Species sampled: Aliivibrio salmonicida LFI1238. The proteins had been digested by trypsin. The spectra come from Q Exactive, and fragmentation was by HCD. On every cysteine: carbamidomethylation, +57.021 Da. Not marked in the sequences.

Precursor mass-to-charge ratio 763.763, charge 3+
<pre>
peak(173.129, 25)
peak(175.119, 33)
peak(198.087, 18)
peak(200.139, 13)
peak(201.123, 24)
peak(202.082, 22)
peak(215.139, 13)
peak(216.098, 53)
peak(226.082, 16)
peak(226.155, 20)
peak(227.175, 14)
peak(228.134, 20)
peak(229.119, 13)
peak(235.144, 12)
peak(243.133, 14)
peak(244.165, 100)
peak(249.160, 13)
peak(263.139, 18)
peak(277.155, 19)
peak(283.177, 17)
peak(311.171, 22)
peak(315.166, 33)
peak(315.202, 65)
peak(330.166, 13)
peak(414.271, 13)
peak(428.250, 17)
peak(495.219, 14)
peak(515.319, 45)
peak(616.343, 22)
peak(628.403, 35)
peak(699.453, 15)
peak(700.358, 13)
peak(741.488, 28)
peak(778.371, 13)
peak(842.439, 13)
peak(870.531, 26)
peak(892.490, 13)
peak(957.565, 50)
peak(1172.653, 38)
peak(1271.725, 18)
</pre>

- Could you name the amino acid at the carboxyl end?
  Lysine, written K.

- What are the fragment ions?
  173.129: int(SI-CO) | 198.087: b3-H2O | 200.139: int(NI-CO) | 201.123: int(SI) | 202.082: int(SN) | 215.139: int(IT) | 216.098: b3 | 226.155: y2-H2O | 227.175: int(IL) | 228.134: int(NI) | 235.144: int(YV-CO) | 243.133: int(EL) | 244.165: y2 | 249.160: y5-H2O^2 | 263.139: int(YV) | 277.155: int(LY) | 311.171: b4-H2O | 315.166: int(ISN) | 315.202: y3 | 330.166: int(SEL) | 414.271: y4 | 428.250: int(ISNI) | 515.319: y5 | 628.403: y6 | 741.488: y7 | 870.531: y8 | 957.565: y9 | 1172.653: y11 | 1271.725: y12

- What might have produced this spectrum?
  GASISNILYVVSQSELITVAPK
Confidence in the match: near certain